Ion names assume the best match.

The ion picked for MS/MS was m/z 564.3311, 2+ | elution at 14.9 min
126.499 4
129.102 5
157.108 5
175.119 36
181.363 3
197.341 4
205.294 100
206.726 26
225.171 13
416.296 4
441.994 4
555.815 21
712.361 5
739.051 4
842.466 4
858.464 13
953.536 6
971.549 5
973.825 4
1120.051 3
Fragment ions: 175.12 -> y1 +R | 416.30 -> y3 +IK | 858.46 -> y7 | 971.55 -> y8 +I | 712.36 -> b6 | 953.54 -> b8 +IK | 157.11 -> y1-H2O | 555.82 -> parent-NH3++
Peptide matches:
1. RIPESEIKR: secure, 99%
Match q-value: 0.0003; Neutral mass: 1126.648 Da; Residues whose order the peaks leave open: P3-E6, I7-K8

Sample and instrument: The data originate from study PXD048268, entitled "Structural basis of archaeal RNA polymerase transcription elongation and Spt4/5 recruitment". The sample was prepared from Pyrococcus furiosus. Conditions of this sample: material: His-tag affinity eluate from cell lysate; genotype: His-tagged rpoD (RNA polymerase subunit D); treatment: pulldown bait: His-tagged RNA polymerase; time: 12 hours growth; medium: half-strength SME with yeast extract, peptone, pyruvate; setting: 95 °C, anaerobic. The enzyme used for digestion was trypsin. The mass spectrometer used for acquisition was Q Exactive HF.